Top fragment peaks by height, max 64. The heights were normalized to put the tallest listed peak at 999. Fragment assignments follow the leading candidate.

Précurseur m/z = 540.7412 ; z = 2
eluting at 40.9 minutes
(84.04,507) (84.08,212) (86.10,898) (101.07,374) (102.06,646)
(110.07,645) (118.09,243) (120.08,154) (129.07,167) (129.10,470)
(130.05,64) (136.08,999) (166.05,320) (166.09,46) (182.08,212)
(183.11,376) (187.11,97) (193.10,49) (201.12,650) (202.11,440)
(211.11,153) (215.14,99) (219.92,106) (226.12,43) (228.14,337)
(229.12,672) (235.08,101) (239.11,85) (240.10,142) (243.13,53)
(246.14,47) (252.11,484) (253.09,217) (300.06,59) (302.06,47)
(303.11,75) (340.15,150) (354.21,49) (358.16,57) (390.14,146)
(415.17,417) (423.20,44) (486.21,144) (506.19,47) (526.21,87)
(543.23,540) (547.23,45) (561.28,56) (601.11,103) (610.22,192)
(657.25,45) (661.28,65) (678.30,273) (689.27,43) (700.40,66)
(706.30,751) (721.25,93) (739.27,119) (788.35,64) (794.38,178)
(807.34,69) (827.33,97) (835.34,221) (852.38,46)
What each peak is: 118.09: y1 +V, 246.14: y2 +Q, 252.11: b2 +NH, 415.17: b3 +Y, 486.21: b4 +A, 543.23: b5 +G, 706.30: b6 +Y, 835.34: b7 +E, 228.14: y2-H2O, 229.12: y2-NH3, 358.16: y3-NH3, 235.08: b2-NH3, 526.21: b5-NH3, 689.27: b6-NH3, 807.34: a7, 84.04: immonium E-H2O, 101.07: immonium Q, 102.06: immonium E, 110.07: immonium H, 136.08: immonium Y
Proposed peptides:
  NHYAGYEQV [confident]
Elemental formula: C48H65N13O16; Calculated monoisotopic mass: 1079.4672 Da; Matched intensity: 51%; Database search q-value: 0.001; From protein: Sphingosine kinase 1 (SPHK1, Q9NYA1); Precursor neutral mass: 1079.468 Da

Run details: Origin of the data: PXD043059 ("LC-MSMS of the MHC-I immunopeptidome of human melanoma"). The origin of the sample is Homo sapiens. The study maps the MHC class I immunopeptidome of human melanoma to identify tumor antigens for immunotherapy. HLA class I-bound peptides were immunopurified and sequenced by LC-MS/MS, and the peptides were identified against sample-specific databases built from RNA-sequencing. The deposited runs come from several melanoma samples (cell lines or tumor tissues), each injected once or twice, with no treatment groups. Conditions of this sample: extract: MHC class I immunoprecipitated peptides. Proteolytic digestion was not part of the sample preparation. The experiment used orbitrap as its mass spectrometer.